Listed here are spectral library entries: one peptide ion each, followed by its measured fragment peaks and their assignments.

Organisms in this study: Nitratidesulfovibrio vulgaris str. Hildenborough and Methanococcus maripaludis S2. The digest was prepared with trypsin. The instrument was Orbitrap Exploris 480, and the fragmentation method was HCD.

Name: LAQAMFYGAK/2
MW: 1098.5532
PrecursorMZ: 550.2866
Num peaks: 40
101.071 457 imm. Q
104.054 86 imm. M
120.081 171 imm. F
129.103 108 y1-H2O
136.076 87 imm. Y
141.103 207
147.114 93 y1
157.134 531 a2
169.098 143
175.120 107
183.077 67
185.129 341 b2
199.109 73
200.104 202 int(AQ)
252.136 83
270.146 194
271.144 68 int(AQA)
275.172 297 y3
288.204 496
313.187 168 b3
314.119 67
438.236 455 y4
449.220 636
490.263 184
511.291 71
514.794 268
585.306 503 y5
589.334 280
687.421 69
700.372 90
716.347 546 y6
717.388 514
758.449 100
787.383 999 y7
830.477 400
898.417 446 y8-NH3
915.445 478 y8
931.523 465
969.461 68 y9-NH3
986.482 410 y9
Confidence in the match: 0.99

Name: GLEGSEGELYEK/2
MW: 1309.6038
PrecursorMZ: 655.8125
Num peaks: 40
102.055 188 imm. E
110.072 160
129.103 102 y1-H2O
130.087 53 y1-NH3
143.118 999 a2
147.113 122 y1
171.113 453 b2
175.119 52
187.072 55 int(EG)
216.099 54
223.156 222
251.151 156
256.094 49
258.146 77 y2-H2O
276.156 100 y2
300.157 89 b3
329.194 77
367.126 59
439.220 266 y3
534.272 49
552.305 190 y4
571.201 70
618.294 156 y11-H2O^2+
619.307 50
646.804 48 precursor-H2O^2+
681.349 61 y5
731.382 81
738.369 420 y6
849.402 61 y7-H2O
867.413 195 y7
912.530 57
954.445 202 y8
984.522 88
993.454 61 y9-H2O
1011.467 693 y9
1059.600 325
1095.553 68
1122.499 155 y10-H2O
1140.511 378 y10
1172.687 47
Confidence in the match: 0.99

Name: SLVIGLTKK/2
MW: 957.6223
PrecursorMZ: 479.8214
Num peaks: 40
129.103 162 y1-H2O
130.087 28 y1-NH3
136.077 24
147.113 61 y1
173.129 999 a2
175.120 17
185.166 162 int(LV-CO)
201.124 797 b2
213.161 79 int(LV)
230.151 123 int(TK)
255.172 59
257.198 18 y2-H2O
270.183 31 int(VIG)
272.162 20 int(GLT)
275.209 86 y2
300.193 331 b3
330.228 35 y6^2+
367.236 19
376.257 112 y3
379.762 194 y7^2+
382.248 18
385.243 33
436.305 30 y8^2+
452.295 21
466.301 22
470.300 18 b5
484.314 28
489.343 51 y4
513.339 31
528.352 36 y5-H2O
531.354 23
546.363 730 y5
612.414 26
630.422 21
641.437 46 y6-H2O
659.448 963 y6
740.504 31 y7-H2O
758.517 931 y7
762.379 17
830.536 27
Confidence in the match: 0.99